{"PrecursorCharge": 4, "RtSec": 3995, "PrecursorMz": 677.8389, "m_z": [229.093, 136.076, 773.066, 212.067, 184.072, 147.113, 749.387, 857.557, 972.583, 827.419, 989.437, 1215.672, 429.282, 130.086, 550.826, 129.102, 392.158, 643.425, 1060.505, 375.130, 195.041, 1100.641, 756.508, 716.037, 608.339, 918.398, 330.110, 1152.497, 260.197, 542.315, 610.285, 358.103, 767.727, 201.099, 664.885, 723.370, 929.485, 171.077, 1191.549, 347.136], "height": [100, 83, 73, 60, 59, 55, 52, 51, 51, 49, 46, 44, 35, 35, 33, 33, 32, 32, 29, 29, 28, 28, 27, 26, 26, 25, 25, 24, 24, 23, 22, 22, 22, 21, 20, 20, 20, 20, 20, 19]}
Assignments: 147.113 y1+ +K, 260.197 y2+ +I, 643.425 y5+ +NRI, 756.508 y6+ +I, 857.557 y7+ +T, 429.282 y7++, 972.583 y8+ +D, 1100.641 y9+ +Q, 550.826 y9++, 1215.672 y10+ +D, 608.339 y10++, 664.885 y11++ +I, 929.485 y16++, 749.387 y19+++ +TMR, 773.066 y20+++ +A, 827.419 y21+++ +Y, 229.093 b2+ +NN, 392.158 b3+ +Y, 129.102 y1-H2O+, 130.086 y1-NH3+, 542.315 y9-NH3++, 212.067 b2-NH3+, 375.130 b3-NH3+, 201.099 a2+, 136.076 Y immonium
Proposed sequence: NNYATMRPDSTEIDQDTINRIIK - 99%
Modifications: none; Calculated mass: 2707.3235 Da; Precursor error: +1.1 ppm; Intensity explained: 72%; Cleavages seen: 13 of 22; Species: Mus musculus; Measured neutral mass: 2707.326 Da

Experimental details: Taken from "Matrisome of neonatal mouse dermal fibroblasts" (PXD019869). Source species: Mus musculus. Sample conditions: material: extracellular matrix deposited by neonatal dermal fibroblasts; genotype: wild type; extract: decellularized matrix, urea solubilized, deglycosylated, Lys-C/trypsin digest. The enzyme used for digestion was trypsin. The mass spectrometer was LTQ Orbitrap Velos.